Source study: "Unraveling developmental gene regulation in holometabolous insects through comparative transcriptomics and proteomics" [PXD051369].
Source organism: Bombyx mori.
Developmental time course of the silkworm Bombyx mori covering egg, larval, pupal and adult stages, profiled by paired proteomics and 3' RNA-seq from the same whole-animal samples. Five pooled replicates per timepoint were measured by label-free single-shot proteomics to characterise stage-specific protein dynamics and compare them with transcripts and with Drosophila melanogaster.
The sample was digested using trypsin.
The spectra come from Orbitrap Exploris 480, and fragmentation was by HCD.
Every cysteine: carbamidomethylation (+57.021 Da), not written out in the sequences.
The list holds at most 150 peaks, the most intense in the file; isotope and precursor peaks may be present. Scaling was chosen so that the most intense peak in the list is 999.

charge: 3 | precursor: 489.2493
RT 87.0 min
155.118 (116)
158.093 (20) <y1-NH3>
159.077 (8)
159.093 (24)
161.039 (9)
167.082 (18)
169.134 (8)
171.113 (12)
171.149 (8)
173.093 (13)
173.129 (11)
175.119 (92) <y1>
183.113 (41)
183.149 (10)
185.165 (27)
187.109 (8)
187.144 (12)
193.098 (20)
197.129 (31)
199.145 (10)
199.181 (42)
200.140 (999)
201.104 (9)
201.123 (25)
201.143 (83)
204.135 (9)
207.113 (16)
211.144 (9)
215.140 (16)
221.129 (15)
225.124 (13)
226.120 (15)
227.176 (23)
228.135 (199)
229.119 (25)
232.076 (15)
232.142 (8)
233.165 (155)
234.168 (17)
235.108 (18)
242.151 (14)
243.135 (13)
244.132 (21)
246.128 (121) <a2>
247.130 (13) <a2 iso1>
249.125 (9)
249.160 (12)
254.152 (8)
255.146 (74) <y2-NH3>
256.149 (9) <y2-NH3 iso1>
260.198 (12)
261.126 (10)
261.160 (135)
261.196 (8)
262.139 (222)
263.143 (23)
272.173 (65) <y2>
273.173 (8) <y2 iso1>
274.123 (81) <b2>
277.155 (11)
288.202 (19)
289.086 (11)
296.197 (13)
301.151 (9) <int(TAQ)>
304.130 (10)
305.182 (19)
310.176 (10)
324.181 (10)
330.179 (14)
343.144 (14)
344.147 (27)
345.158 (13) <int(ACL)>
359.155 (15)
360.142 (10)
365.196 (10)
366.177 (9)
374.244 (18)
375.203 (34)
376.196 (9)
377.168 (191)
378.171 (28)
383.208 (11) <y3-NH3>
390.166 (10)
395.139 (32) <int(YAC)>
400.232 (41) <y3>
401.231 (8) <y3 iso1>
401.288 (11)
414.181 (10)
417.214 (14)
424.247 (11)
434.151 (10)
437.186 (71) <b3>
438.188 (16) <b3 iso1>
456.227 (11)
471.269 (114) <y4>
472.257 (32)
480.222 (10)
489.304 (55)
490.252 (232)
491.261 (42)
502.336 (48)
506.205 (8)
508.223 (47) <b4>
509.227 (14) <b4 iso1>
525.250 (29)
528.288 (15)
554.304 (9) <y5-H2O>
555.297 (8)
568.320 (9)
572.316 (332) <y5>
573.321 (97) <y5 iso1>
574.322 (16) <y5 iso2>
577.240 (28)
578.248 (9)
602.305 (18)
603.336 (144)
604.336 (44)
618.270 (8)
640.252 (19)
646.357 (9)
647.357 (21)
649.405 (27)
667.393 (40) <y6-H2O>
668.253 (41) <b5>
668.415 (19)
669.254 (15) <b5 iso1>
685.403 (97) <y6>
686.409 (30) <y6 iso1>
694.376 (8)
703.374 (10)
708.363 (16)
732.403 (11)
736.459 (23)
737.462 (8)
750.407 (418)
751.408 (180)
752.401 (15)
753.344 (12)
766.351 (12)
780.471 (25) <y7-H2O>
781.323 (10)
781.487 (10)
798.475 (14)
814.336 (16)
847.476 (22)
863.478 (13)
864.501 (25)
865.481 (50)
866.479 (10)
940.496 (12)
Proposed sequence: CLYACLLTAQPR
Estimated confidence: 99%
Modified residues: only the fixed ones; Precursor mass error: +2.9 ppm; Share of listed intensity explained: 24%; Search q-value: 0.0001; Measured neutral mass: 1464.726 Da